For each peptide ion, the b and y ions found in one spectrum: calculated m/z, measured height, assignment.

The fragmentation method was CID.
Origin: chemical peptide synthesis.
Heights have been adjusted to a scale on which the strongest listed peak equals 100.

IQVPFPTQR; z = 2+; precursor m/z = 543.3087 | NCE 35
175.119 [1] (y1)
242.150 [46] (b2)
251.143 [1] (y4^2+)
303.178 [1] (y2)
324.677 [1] (y5^2+)
341.218 [41] (b3)
373.203 [1] (y6^2+)
404.225 [1] (y3)
422.737 [15] (y7^2+)
438.271 [1] (b4)
486.767 [5] (y8^2+)
501.278 [6] (y4)
585.340 [3] (b5)
648.346 [1] (y5)
682.392 [1] (b6)
745.399 [100] (y6)
783.440 [1] (b7)
844.468 [35] (y7)
911.499 [1] (b8)
972.526 [1] (y8)

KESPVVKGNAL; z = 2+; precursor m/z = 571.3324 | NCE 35
203.139 [4] (y2)
258.145 [19] (b2)
271.153 [1] (b5^2+)
301.187 [1] (y6^2+)
317.182 [2] (y3)
345.177 [24] (b3)
374.203 [4] (y4)
399.248 [8] (y8^2+)
413.245 [6] (b8^2+)
442.764 [11] (y9^2+)
470.267 [12] (b9^2+)
502.298 [62] (y5)
505.785 [36] (b10^2+)
507.285 [3] (y10^2+)
541.298 [23] (b5)
601.367 [27] (y6)
640.366 [66] (b6)
700.435 [7] (y7)
768.461 [48] (b7)
797.488 [84] (y8)
825.483 [3] (b8)
884.520 [100] (y9)
939.526 [3] (b9)
1010.563 [1] (b10)
1013.563 [70] (y10)

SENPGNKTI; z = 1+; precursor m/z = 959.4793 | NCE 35
331.125 [1] (b3)
361.245 [4] (y3)
428.178 [1] (b4)
475.287 [3] (y4)
485.199 [2] (b5)
532.309 [3] (y5)
599.242 [14] (b6)
629.362 [100] (y6)
727.337 [14] (b7)
743.405 [42] (y7)
828.385 [54] (b8)
872.447 [1] (y8)

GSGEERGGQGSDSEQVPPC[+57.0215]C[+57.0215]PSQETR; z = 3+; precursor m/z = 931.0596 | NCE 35
276.167 [1] (y2)
331.125 [1] (b4)
359.180 [1] (y6^2+)
365.659 [1] (b8^2+)
405.209 [1] (y3)
429.689 [1] (b9^2+)
439.195 [1] (y7^2+)
458.199 [1] (b10^2+)
460.167 [1] (b5)
519.211 [1] (y8^2+)
533.268 [1] (y4)
559.229 [1] (b12^2+)
567.737 [3] (y9^2+)
602.745 [1] (b13^2+)
616.263 [100] (y10^2+)
616.269 [100] (b6)
620.300 [1] (y5)
665.798 [1] (y11^2+)
673.290 [1] (b7)
717.353 [6] (y6)
730.311 [1] (b8)
731.295 [8] (b15^2+)
780.830 [54] (b16^2+)
794.348 [1] (y13^2+)
829.356 [5] (b17^2+)
837.864 [1] (y14^2+)
858.370 [2] (b9)
877.383 [5] (y7)
895.378 [1] (y15^2+)
915.391 [1] (b10)
957.898 [3] (b19^2+)
967.404 [1] (y17^2+)
1002.424 [1] (b11)
1031.434 [1] (y18^2+)
1037.414 [3] (y8)
1037.913 [3] (b20^2+)
1086.439 [1] (b21^2+)
1088.455 [1] (y20^2+)
1117.450 [2] (b12)
1129.955 [1] (b22^2+)
1134.467 [5] (y9)
1166.506 [1] (y21^2+)
1193.985 [1] (b23^2+)
1204.483 [1] (b13)
1231.027 [1] (y22^2+)
1231.519 [56] (y10)
1258.506 [2] (b24^2+)
1295.548 [1] (y23^2+)
1309.030 [1] (b25^2+)
1324.059 [1] (y24^2+)
1330.588 [1] (y11)
1333.525 [1] (b14)
1367.575 [1] (y25^2+)
1458.646 [1] (y12)
1461.584 [2] (b15)
1560.652 [29] (b16)
1674.721 [1] (y14)
1914.788 [1] (b19)

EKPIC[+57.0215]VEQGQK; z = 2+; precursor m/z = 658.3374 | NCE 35
258.145 [2] (b2)
275.171 [1] (y2)
295.151 [1] (y5^2+)
332.193 [3] (y3)
355.198 [1] (b3)
364.194 [1] (b6^2+)
424.700 [1] (y7^2+)
460.251 [7] (y4)
468.282 [3] (b4)
481.242 [1] (y8^2+)
521.255 [2] (b9^2+)
529.769 [66] (y9^2+)
585.285 [1] (b10^2+)
589.294 [9] (y5)
593.816 [12] (y10^2+)
628.312 [1] (b5)
688.362 [8] (y6)
727.381 [3] (b6)
848.393 [28] (y7)
856.423 [3] (b7)
961.477 [5] (y8)
984.482 [1] (b8)
1041.503 [3] (b9)
1058.530 [100] (y9)
1169.562 [3] (b10)
1186.625 [1] (y10)

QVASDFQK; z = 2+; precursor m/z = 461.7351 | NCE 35
147.113 [6] (y1)
228.134 [10] (b2)
275.171 [4] (y2)
299.171 [1] (b3)
312.653 [1] (y5^2+)
348.172 [26] (y6^2+)
386.203 [1] (b4)
397.706 [3] (y7^2+)
422.240 [14] (y3)
501.230 [1] (b5)
537.267 [32] (y4)
624.299 [29] (y5)
648.299 [1] (b6)
695.336 [33] (y6)
776.357 [5] (b7)
794.404 [100] (y7)

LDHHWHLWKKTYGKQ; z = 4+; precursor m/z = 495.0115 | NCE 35
147.076 [6] (y1)
168.417 [1] (b4^3+)
229.118 [6] (b2)
230.443 [1] (b5^3+)
242.138 [1] (y6^3+)
248.132 [2] (y4^2+)
252.122 [1] (b4^2+)
275.171 [7] (y2)
276.130 [2] (b6^3+)
298.656 [5] (y5^2+)
332.193 [9] (y3)
345.161 [3] (b5^2+)
346.863 [1] (y8^3+)
362.703 [16] (y6^2+)
366.177 [8] (b3)
375.851 [1] (b8^3+)
384.557 [13] (y9^3+)
413.691 [15] (b6^2+)
418.549 [3] (b9^3+)
426.751 [1] (y7^2+)
430.244 [9] (y10^3+)
461.247 [77] (b10^3+)
470.233 [19] (b7^2+)
495.256 [1] (y4)
503.236 [8] (b4)
519.790 [26] (y8^2+)
537.956 [37] (y12^3+)
549.284 [7] (b12^3+)
563.273 [9] (b8^2+)
568.292 [6] (b13^3+)
576.332 [49] (y9^2+)
583.643 [81] (y13^3+)
596.304 [32] (y5)
610.990 [100] (b14^3+)
621.985 [39] (y14^3+)
627.320 [7] (b9^2+)
644.862 [11] (y10^2+)
689.315 [6] (b5)
691.367 [9] (b10^2+)
724.399 [7] (y6)
737.901 [7] (y11^2+)
806.431 [5] (y12^2+)
823.423 [1] (b12^2+)
826.374 [3] (b6)
851.934 [3] (b13^2+)
852.494 [4] (y7)
932.474 [1] (y14^2+)
939.458 [1] (b7)
1038.573 [1] (y8)
1125.538 [1] (b8)
1151.657 [1] (y9)
1474.795 [1] (y11)